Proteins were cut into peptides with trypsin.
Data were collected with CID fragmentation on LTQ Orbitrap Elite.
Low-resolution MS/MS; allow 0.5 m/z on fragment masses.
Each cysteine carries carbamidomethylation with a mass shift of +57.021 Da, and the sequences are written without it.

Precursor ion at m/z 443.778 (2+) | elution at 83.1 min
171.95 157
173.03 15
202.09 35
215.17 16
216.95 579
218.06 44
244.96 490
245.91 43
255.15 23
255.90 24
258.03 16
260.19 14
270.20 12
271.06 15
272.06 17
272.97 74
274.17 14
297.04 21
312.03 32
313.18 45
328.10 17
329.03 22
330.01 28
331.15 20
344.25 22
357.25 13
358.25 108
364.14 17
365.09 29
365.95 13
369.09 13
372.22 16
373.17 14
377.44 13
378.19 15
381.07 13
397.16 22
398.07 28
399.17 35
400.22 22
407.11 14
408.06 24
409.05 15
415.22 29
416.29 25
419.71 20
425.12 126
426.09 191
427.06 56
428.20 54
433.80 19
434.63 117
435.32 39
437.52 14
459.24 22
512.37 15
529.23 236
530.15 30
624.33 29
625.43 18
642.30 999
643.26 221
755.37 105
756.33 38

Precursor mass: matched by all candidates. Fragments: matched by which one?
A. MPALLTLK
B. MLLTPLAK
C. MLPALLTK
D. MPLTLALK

It's B: MLLTPLAK. b and y ions matched in the spectrum: 4 for A, 10 for B, 5 for C and 6 for D.

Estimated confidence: almost certain
Assigned peaks:
mz,ion
218.06,y2
331.15,y3
529.23,y5
642.30,y6
755.37,y7
244.96,b2
358.25,b3
459.24,b4
624.33,y6-H2O
216.95,a2
434.63,precursor-H2O++
530.15,y5 iso1
643.26,y6 iso1
756.33,y7 iso1